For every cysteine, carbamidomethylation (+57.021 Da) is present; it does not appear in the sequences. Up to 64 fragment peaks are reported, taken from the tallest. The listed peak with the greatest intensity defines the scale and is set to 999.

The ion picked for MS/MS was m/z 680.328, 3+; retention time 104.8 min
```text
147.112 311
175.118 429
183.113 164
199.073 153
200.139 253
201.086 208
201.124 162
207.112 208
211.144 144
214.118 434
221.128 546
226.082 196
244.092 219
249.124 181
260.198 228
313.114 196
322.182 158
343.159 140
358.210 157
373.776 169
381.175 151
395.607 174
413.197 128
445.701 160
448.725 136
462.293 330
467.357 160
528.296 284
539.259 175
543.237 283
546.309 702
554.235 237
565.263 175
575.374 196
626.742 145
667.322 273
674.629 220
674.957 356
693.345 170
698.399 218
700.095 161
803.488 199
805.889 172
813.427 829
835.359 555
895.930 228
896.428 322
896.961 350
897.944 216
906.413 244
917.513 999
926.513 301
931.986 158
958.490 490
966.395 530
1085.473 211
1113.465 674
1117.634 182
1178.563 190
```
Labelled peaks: 147.112 (y1) | 221.128 (a2) | 249.124 (b2) | 260.198 (y2) | 528.296 (y4) | 698.399 (y6) | 813.427 (y7) | 835.359 (b7) | 895.930 (y15^2) | 896.428 (y15^2 isotope) | 926.513 (y8) | 966.395 (b8) | 1085.473 (a9) | 1113.465 (b9)
Top candidate: TFEERGDMFIDAVHMLK
Reliability: high, 99%
Modified residues: none; Monoisotopic mass: 2037.9652 Da; Intensity explained: 33%; Protein: UDP-N-acetylmuramoylalanine--D-glutamate ligase (murD, A0ABM5LW72)

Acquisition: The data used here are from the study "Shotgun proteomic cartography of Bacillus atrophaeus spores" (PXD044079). The sample was prepared from Bacillus atrophaeus ATCC 9372. Sample details: strain: ATCC 9372; material: spores; extract: SDS-PAGE single band, trypsin digest. Peptides were produced with trypsin as the protease. Note that the instrument was Q Exactive HF.